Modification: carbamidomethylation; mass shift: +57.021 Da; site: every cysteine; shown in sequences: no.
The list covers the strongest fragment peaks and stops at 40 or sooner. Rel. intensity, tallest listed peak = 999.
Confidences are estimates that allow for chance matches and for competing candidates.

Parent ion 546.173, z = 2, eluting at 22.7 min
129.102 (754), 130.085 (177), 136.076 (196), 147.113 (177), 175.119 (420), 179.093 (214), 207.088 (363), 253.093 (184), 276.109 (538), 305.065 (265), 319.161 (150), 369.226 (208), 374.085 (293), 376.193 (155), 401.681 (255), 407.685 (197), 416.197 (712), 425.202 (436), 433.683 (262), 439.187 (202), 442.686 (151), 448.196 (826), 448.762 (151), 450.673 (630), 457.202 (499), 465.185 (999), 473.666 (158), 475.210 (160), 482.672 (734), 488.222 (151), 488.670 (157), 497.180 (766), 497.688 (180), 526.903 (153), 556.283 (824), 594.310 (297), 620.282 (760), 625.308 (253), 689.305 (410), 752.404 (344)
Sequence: S[+79.9663]HS[+79.9663]PM[+15.9949]SNR (99%)
Intensity explained: 29% | Bond coverage: 4 of 7 | Organism: Homo sapiens | Order not fixed by the main ion series: S1-H2, P4-M5, S6-N7
Ions assigned:
- 175.12: y1
- 207.09: b2-98
- 305.07: b2
- 374.09: b3-98
- 376.19: y3
- 497.18: precursor-98^2
- 556.28: y5-64
- 620.28: y5
- 689.31: y6-98

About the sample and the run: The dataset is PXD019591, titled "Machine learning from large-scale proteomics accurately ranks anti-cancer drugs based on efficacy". Biological source: Homo sapiens. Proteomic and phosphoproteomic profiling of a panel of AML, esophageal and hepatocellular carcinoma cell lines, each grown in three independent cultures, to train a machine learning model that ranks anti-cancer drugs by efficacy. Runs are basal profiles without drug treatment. Recorded for this sample: material: cancer cell line. Proteolysis was carried out with trypsin. Mass spectrometer used: Q Exactive Plus.